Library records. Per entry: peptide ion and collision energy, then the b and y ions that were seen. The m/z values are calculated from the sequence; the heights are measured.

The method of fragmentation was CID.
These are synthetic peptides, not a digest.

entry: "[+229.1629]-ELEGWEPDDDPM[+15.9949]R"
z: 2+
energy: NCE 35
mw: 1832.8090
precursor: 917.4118
productMz: [1415.616, 1300.589, 1233.484, 1185.562, 973.483, 861.341, 844.440, 658.361, 649.261, 601.339, 534.234, 472.297, 419.207, 359.213]
relInt: [100, 42, 8, 29, 50, 21, 12, 4, 8, 17, 12, 4, 50, 4]
assignment: ["b10", "b9", "y10", "b8", "b6", "y7", "b5", "b4", "y5", "b3", "y4", "b2", "y3", "b1"]

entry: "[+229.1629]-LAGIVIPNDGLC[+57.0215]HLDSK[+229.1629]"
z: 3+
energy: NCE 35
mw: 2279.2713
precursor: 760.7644
productMz: [1484.736, 1452.808, 1387.684, 1292.778, 1273.641, 1179.693, 1158.614, 1122.672, 1101.592, 1007.645, 988.508, 969.519, 953.009, 934.001, 909.493, 905.490, 851.979, 848.948, 828.478, 799.414, 796.549, 795.437, 742.872, 694.346, 691.419, 683.465, 584.397, 579.811, 578.335, 551.300, 471.313, 463.308, 414.742, 376.276, 343.254]
relInt: [11, 9, 2, 10, 1, 4, 4, 31, 1, 3, 14, 9, 5, 3, 15, 2, 12, 8, 26, 6, 100, 28, 34, 2, 44, 50, 22, 66, 61, 3, 8, 48, 19, 9, 7]
assignment: ["y11", "b12", "y10", "b11", "y9", "b10", "y8", "b9", "y7", "b8", "y6", "y16 2+", "b16 2+", "y15 2+", "b15 2+", "y14 2+", "b14 2+", "y13 2+", "y5", "y12 2+", "b6", "b13 2+", "y11 2+", "y10 2+", "y4", "b5", "b4", "y8 2+", "y3", "y7 2+", "b3", "y2", "y5 2+", "y1", "b1"]

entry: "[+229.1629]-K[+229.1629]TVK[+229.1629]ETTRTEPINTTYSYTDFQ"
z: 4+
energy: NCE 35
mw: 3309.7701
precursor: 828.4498
productMz: [1055.574, 1006.551, 968.950, 934.527, 880.172, 851.161, 796.807, 787.544, 763.124, 760.315, 729.442, 691.428, 621.382, 294.145]
relInt: [41, 100, 18, 10, 13, 9, 8, 3, 3, 1, 2, 2, 1, 1]
assignment: ["b21 3+", "b20 3+", "y16 2+", "b18 3+", "b17 3+", "b16 3+", "b15 3+", "b3", "b14 3+", "y6", "b13 3+", "b12 3+", "b10 3+", "y2"]

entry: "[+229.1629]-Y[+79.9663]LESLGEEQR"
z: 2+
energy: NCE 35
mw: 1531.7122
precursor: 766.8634
productMz: [1358.608, 1230.549, 1101.507, 1060.527, 972.464, 947.443, 915.443, 818.400, 802.359, 731.368, 715.327, 618.284, 586.284, 561.263, 474.225, 473.200, 432.220, 303.178]
relInt: [27, 93, 74, 38, 25, 20, 28, 84, 24, 32, 100, 75, 22, 13, 11, 40, 49, 85]
assignment: ["b9", "b8", "b7", "y9", "b6", "y8", "b5", "y7", "b4", "y6", "b3", "y5", "b2", "y4", "y8 2+", "b1", "y3", "y2"]

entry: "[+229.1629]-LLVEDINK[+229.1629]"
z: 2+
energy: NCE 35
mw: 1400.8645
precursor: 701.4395
productMz: [1059.625, 1026.603, 946.541, 912.560, 847.472, 799.476, 718.430, 684.449, 603.403, 555.407, 530.316, 490.319, 473.774, 456.338, 376.276, 359.718, 343.254]
relInt: [35, 10, 77, 11, 53, 94, 29, 28, 100, 37, 2, 19, 2, 64, 19, 1, 42]
assignment: ["y7", "b7", "y6", "b6", "y5", "b5", "y4", "b4", "y3", "b3", "y7 2+", "y2", "y6 2+", "b2", "y1", "y4 2+", "b1"]

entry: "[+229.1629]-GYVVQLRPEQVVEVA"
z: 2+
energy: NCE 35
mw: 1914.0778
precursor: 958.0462
productMz: [1628.901, 1597.926, 1498.858, 1465.837, 1366.769, 1271.731, 1267.700, 1139.642, 1045.636, 1026.558, 913.522, 889.534, 870.457, 863.988, 799.467, 776.450, 749.933, 700.398, 648.392, 636.369, 549.323, 523.321, 450.255]
relInt: [1, 1, 1, 2, 5, 2, 3, 3, 6, 3, 42, 4, 1, 100, 18, 6, 12, 10, 4, 6, 6, 1, 4]
assignment: ["y14", "b12", "b11", "y13", "y12", "b9", "y11", "y10", "b7", "y9", "b14 2+", "b6", "y8", "b13 2+", "b12 2+", "b5", "b11 2+", "b10 2+", "b4", "b9 2+", "b3", "b7 2+", "b2"]

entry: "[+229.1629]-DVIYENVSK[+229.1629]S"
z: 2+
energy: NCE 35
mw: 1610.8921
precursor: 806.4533
productMz: [1267.710, 1168.641, 1149.599, 1062.567, 1055.557, 963.498, 892.494, 849.456, 763.451, 753.932, 720.413, 649.408, 557.350, 550.340, 463.308, 444.266, 345.197]
relInt: [23, 51, 12, 31, 85, 27, 35, 40, 51, 100, 35, 17, 61, 39, 11, 54, 48]
assignment: ["y9", "y8", "b8", "b7", "y7", "b6", "y6", "b5", "y5", "b9 2+", "b4", "y4", "b3", "y3", "y2", "b2", "b1"]

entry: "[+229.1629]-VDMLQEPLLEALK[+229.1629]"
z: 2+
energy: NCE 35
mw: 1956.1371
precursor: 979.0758
productMz: [1628.913, 1581.876, 1513.886, 1468.792, 1397.755, 1382.846, 1269.762, 1268.712, 1155.628, 1141.703, 1042.544, 1012.660, 945.491, 915.608, 816.449, 802.524, 689.440, 688.390, 575.306, 560.397, 506.834, 489.360, 458.307, 444.266, 376.276, 329.239]
relInt: [12, 10, 22, 10, 16, 13, 28, 14, 12, 29, 4, 98, 100, 6, 50, 14, 24, 30, 28, 26, 3, 13, 23, 49, 21, 6]
assignment: ["y12", "b12", "y11", "b11", "b10", "y10", "y9", "b9", "b8", "y8", "b7", "y7", "b6", "y6", "b5", "y5", "y4", "b4", "b3", "y3", "y7 2+", "y2", "y6 2+", "b2", "y1", "b1"]

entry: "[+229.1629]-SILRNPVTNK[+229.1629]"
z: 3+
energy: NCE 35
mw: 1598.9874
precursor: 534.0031
productMz: [1224.726, 1009.636, 910.567, 901.530, 813.514, 787.488, 699.471, 690.435, 642.404, 612.867, 591.366, 585.861, 555.845, 543.370, 505.321, 490.319, 455.787, 451.269, 430.286, 407.261, 394.247, 376.276, 350.239, 317.202, 296.187, 188.642]
relInt: [1, 2, 1, 13, 3, 52, 10, 10, 19, 25, 100, 10, 9, 21, 17, 31, 9, 2, 15, 52, 9, 27, 53, 7, 1, 2]
assignment: ["b9", "b7", "b6", "y6", "b5", "y5", "b4", "y4", "y9 2+", "b9 2+", "y3", "y8 2+", "b8 2+", "b3", "b7 2+", "y2", "b6 2+", "y6 2+", "b2", "b5 2+", "y5 2+", "y1", "b4 2+", "b1", "y3 2+", "y1 2+"]

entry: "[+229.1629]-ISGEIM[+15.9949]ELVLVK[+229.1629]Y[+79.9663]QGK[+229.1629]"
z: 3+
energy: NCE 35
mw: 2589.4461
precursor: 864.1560
productMz: [1585.948, 1472.864, 1429.817, 1373.796, 1330.749, 1260.712, 1217.665, 1161.643, 1124.607, 1118.596, 1108.096, 1081.091, 1079.585, 1052.580, 1015.556, 1005.512, 988.059, 931.517, 894.041, 876.470, 857.999, 804.385, 793.478, 736.936, 729.434, 687.402, 630.859, 616.350, 581.325, 561.356, 487.308, 433.297, 430.286, 402.696, 376.276, 343.254]
relInt: [1, 7, 10, 17, 12, 23, 100, 40, 52, 23, 28, 26, 42, 13, 28, 35, 16, 12, 35, 10, 2, 76, 42, 20, 45, 84, 41, 42, 50, 38, 10, 42, 19, 4, 73, 41]
assignment: ["y9", "y8", "b11", "y7", "b10", "y6", "b9", "y5", "y15 2+", "b8", "b15 2+", "y14 2+", "b14 2+", "y13 2+", "b13 2+", "b7", "y12 2+", "y11 2+", "b12 2+", "b6", "y10 2+", "y4", "y9 2+", "y8 2+", "b5", "y7 2+", "y6 2+", "b4", "y5 2+", "y3", "b3", "y2", "b2", "y4 2+", "y1", "b1"]

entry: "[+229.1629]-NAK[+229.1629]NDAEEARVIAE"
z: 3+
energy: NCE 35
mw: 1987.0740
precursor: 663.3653
productMz: [1216.580, 1102.537, 987.511, 921.018, 916.473, 886.551, 885.499, 828.957, 822.941, 787.431, 779.423, 772.508, 701.372, 665.854, 658.388, 608.794, 601.333, 587.351, 536.811, 501.293, 494.259, 458.740, 443.779, 415.250, 386.758, 344.213, 219.098]
relInt: [2, 3, 52, 4, 67, 1, 5, 3, 12, 14, 3, 7, 8, 6, 4, 5, 20, 8, 11, 100, 2, 1, 9, 2, 3, 4, 1]
assignment: ["y11", "y10", "y9", "b13 2+", "y8", "b4", "b12 2+", "b11 2+", "y13 2+", "y7", "b10 2+", "b3", "b9 2+", "b8 2+", "y6", "y11 2+", "b7 2+", "y5", "b6 2+", "b5 2+", "y9 2+", "y8 2+", "b4 2+", "b2", "b3 2+", "b1", "y2"]

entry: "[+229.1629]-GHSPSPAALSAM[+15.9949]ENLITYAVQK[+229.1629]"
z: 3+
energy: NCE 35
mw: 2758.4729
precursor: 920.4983
productMz: [1481.726, 1407.804, 1278.762, 1237.152, 1205.648, 1192.609, 1168.622, 1164.719, 1134.610, 1128.580, 1125.106, 1079.046, 1076.580, 1051.635, 1047.578, 1043.527, 1033.064, 984.537, 961.996, 949.019, 938.551, 934.494, 863.457, 856.958, 854.930, 837.503, 813.442, 798.388, 792.420, 777.924, 741.366, 704.406, 695.367, 676.845, 674.440, 639.885, 603.403, 567.809, 526.321, 524.293, 511.283, 504.334, 467.751, 432.232, 424.251, 376.276]
relInt: [6, 3, 11, 6, 8, 53, 8, 14, 14, 83, 6, 89, 6, 44, 22, 28, 6, 6, 83, 11, 83, 8, 22, 97, 100, 39, 11, 58, 19, 6, 22, 6, 11, 14, 58, 6, 36, 6, 3, 6, 11, 36, 6, 6, 6, 42]
assignment: ["b13", "y10", "y9", "y21 2+", "b11", "b21 2+", "y20 2+", "y8", "b10", "b20 2+", "y19 2+", "b19 2+", "y18 2+", "y7", "b9", "b18 2+", "y17 2+", "y16 2+", "b17 2+", "y15 2+", "y6", "b8", "b7", "y13 2+", "b15 2+", "y5", "y12 2+", "b14 2+", "b6", "y11 2+", "b13 2+", "y10 2+", "b5", "b12 2+", "y4", "y9 2+", "y3", "b10 2+", "y7 2+", "b9 2+", "b3", "y2", "b8 2+", "b7 2+", "b2", "y1"]